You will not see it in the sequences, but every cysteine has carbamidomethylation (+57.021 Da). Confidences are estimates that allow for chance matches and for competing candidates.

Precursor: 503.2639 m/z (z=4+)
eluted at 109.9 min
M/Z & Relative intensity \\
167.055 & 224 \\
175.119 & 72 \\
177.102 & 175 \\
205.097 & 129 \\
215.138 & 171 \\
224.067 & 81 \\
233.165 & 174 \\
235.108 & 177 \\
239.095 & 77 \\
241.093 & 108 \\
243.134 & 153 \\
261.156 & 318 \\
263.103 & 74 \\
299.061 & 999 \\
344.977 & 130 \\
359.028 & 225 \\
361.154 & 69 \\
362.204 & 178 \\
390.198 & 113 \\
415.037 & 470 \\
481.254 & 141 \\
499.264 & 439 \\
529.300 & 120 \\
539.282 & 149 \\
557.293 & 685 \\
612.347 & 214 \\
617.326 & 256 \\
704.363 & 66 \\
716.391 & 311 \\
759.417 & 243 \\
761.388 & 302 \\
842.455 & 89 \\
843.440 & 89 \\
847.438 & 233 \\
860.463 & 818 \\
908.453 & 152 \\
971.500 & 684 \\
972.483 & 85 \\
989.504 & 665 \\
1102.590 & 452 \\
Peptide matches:
* KLDEAFGFLETFLHTNK [99%]
PTMs: none | Chemical formula: C94H140N22O27 | Theoretical neutral mass: 2009.0258 Da | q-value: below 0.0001 | Stretches of unproven order: K1-A5, N16-K17
Peak assignments:
y7 860.46
b5 557.29
y8-H2O 971.50
y8 989.50
y9 1102.59
y4 499.26
y2 261.16
b7 761.39
y6 759.42
y5 612.35
y3 362.20
int FG-CO 177.10
int LE-CO 215.14
int LE 243.13
b8 908.45
b5-H2O 539.28
y4-H2O 481.25
int FG 205.10
a5 529.30
y7-H2O 842.46
y7-NH3 843.44
y8-NH3 972.48
b6 704.36

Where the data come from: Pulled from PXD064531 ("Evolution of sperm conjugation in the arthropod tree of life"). The sample: organism: Cuerna striata; material: spermatostyles (pooled from several males); extract: SDS-PAGE gel slice, in-gel tryptic digest; fraction: gel slice 3. Digestion of the proteins employed trypsin. The instrument was Orbitrap Fusion Lumos.